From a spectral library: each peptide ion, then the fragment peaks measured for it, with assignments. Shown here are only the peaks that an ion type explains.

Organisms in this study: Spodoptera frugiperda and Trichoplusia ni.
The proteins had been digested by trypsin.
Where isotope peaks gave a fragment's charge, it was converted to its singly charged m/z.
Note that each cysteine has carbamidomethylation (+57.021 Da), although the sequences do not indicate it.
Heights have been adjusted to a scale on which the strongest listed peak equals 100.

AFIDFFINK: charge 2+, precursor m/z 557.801
120.08	60	imm F
129.10	6	y1-18
147.11	3	y1
191.12	100	a2
219.11	50	b2
244.13	4	y2-17
261.16	40	y2
263.10	6	internal DF
295.14	5	internal FF
357.22	5	y3-17
374.24	15	y3
376.19	9	internal FID
410.17	23	internal DFF
521.31	15	y4
523.26	15	internal FIDF
668.37	35	y5
783.40	88	y6
896.49	96	y7
Estimated confidence: very high

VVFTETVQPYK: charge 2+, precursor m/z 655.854
120.08	19	imm F
147.11	6	y1
171.15	68	a2
199.14	39	b2
219.15	3	internal VF-28
221.13	10	internal FT-28
233.13	4	internal PY-28
247.15	3	internal VF
249.12	9	internal FT
261.12	5	internal PY
310.18	6	y2
332.15	3	internal TET
346.21	3	b3
407.23	63	y3
479.21	4	internal FTET
517.28	9	y4-18
518.26	19	y4-17
535.29	9	y4
634.36	9	y5
659.34	3	b6-18
735.41	27	y6
846.43	7	y7-18
864.45	39	y7
947.48	3	y8-18
965.49	58	y8
1094.55	20	y9-18
1112.56	100	y9
Estimated confidence: very high

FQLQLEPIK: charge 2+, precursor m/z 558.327
120.08	68	imm F
129.10	14	y1-18
130.09	6	y1-17
147.11	25	y1
242.15	5	internal QL
248.14	4	a2
259.11	13	b2-17
276.13	49	b2
357.25	48	y3
389.22	4	b3
475.79	7	y8-18^2
486.30	6	y4
599.38	14	y5
710.41	12	y6-17
727.44	27	y6
840.52	100	y7
951.56	18	y8-17
968.57	4	y8
Estimated confidence: very high